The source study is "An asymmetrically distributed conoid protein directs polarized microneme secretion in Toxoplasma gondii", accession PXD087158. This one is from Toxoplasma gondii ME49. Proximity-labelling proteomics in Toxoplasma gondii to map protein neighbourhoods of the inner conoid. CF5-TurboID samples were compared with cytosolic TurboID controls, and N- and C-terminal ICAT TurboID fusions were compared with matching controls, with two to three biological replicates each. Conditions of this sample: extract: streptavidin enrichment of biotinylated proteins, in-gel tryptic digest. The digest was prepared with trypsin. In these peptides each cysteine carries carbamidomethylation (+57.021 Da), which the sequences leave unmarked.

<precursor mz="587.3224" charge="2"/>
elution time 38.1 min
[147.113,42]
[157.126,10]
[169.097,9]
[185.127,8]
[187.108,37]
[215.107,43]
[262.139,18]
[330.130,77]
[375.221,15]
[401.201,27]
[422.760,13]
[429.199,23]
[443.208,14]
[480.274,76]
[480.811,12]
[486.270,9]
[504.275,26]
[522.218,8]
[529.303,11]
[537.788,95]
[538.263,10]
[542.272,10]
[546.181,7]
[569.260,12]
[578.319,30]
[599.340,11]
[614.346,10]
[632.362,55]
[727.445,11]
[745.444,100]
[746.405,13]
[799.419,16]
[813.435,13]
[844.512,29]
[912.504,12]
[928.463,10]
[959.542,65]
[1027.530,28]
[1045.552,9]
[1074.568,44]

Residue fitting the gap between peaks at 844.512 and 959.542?
The gap is 115.030, which matches aspartate (D), residue mass 115.027.

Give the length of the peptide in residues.
Number of residues: 10.

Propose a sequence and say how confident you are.
VDDVLKELDK
How sure: confident
Other possibilities: none in contention

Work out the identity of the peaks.
147.113 [y1], 187.108 [a2], 262.139 [y2], 330.130 [b3], 375.221 [y3], 401.201 [a4], 422.760 [y7++], 429.199 [b4], 480.274 [y8++], 537.788 [y9++], 578.319 [p-H2O++], 614.346 [y5-H2O], 632.362 [y5], 745.444 [y6], 799.419 [b7], 844.512 [y7], 912.504 [b8], 959.542 [y8], 1027.530 [b9], 1074.568 [y9]

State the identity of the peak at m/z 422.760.
m/z 422.760 represents y7++, namely the last 7 residues (VLKELDK), charge 2+.